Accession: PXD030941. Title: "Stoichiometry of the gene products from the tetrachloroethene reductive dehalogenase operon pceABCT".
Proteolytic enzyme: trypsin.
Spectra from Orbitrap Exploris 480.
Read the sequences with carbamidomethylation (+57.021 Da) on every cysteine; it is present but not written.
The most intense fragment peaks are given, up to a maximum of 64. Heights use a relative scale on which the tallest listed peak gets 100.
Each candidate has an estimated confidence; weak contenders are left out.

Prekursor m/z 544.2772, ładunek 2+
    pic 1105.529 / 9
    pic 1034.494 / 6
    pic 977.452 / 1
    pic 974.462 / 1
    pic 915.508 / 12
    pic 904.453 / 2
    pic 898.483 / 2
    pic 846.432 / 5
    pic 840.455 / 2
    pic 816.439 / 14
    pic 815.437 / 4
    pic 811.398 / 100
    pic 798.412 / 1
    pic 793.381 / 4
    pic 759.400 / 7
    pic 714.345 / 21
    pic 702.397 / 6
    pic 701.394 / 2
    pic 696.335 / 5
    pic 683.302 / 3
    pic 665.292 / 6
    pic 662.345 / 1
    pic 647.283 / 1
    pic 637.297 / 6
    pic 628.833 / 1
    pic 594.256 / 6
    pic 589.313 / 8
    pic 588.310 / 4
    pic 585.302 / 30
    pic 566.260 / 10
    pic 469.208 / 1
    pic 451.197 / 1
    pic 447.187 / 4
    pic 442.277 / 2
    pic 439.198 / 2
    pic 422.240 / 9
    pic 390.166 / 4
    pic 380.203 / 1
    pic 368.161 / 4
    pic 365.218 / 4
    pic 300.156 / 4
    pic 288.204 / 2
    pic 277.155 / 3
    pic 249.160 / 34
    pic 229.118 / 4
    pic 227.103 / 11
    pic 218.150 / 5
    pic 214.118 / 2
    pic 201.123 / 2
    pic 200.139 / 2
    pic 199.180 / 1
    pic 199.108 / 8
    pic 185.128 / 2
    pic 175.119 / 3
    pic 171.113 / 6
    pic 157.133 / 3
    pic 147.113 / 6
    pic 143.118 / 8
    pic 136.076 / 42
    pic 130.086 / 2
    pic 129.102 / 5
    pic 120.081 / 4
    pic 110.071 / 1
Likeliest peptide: LYPEYGFAK (secure)
Mods: none
Elemental formula: C54H74N10O14
Monoisotopic mass: 1086.5386 Da
Precursor error: +1.1 ppm
Bonds covered: 8 of 8
Neutral mass: 1086.540 Da
Peaks accounted for: 120.081 imm. F, 129.102 y1-H2O, 130.086 y1-NH3, 136.076 imm. Y, 147.113 y1, 199.108 internal PE-CO, 200.139 y2-H2O, 201.123 y2-NH3, 218.150 y2, 227.103 internal PE, 249.160 a2, 277.155 b2, 365.218 y3, 368.161 internal YGF, 390.166 internal YPE, 422.240 y4, 439.198 internal YGFA, 447.187 internal PEYG, 585.302 y5, 594.256 internal PEYGF, 665.292 internal PEYGFA, 696.335 y6-H2O, 714.345 y6, 793.381 y7-H2O, 811.398 y7, 974.462 y8
Probable second peptide in the scan: IDAIIAGMSPTEERK (3+), giving 229.118 b2, 300.156 b3, 662.345 y5, 759.400 y6, 846.432 y7, 1034.494 y9, 1105.529 y10